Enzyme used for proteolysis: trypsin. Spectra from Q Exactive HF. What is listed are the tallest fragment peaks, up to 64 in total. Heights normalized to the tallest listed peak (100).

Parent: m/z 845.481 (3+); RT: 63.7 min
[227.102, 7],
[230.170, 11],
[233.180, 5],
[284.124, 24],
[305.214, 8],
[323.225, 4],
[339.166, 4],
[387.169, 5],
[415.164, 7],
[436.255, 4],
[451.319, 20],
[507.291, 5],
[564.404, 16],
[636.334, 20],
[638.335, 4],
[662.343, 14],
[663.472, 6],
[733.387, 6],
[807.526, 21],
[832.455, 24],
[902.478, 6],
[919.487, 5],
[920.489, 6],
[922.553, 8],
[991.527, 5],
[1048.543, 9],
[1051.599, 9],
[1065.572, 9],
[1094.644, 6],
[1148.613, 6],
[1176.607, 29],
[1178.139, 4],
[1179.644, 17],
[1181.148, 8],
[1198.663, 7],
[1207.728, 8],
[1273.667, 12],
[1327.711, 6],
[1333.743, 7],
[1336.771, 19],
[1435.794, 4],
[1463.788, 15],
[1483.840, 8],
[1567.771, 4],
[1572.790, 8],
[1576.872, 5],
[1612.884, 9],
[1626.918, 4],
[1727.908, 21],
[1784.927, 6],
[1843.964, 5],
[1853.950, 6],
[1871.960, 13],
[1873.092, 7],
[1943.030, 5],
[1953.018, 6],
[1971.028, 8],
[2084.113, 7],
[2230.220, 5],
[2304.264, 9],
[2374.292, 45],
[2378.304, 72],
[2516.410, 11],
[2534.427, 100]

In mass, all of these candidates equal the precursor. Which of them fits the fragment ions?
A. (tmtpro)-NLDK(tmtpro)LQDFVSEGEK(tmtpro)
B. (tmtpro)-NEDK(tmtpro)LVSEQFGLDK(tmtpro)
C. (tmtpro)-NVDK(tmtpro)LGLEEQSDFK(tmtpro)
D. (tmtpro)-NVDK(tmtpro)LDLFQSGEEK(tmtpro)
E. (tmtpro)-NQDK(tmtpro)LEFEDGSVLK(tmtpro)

The peptide is (tmtpro)-NQDK(tmtpro)LEFEDGSVLK(tmtpro) (E). Matched b and y ions: 2 for A, 2 for B, 2 for C, 2 for D and 20 for E.

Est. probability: 0.99
Annotation: 305.214 (tag ion), 451.319 (y1), 564.404 (y2), 662.343 (b3), 663.472 (y3), 807.526 (y5), 922.553 (y6), 1051.599 (y7), 1094.644 (b4), 1198.663 (y8), 1207.728 (b5), 1327.711 (y9), 1336.771 (b6), 1483.840 (b7), 1612.884 (b8), 1727.908 (b9), 1784.927 (b10), 1843.964 (a11), 1853.950 (b11-H2O), 1871.960 (b11), 1873.092 (y11), 1943.030 (a12), 1953.018 (b12-H2O), 1971.028 (b12), 2084.113 (b13), 2534.427 (precursor)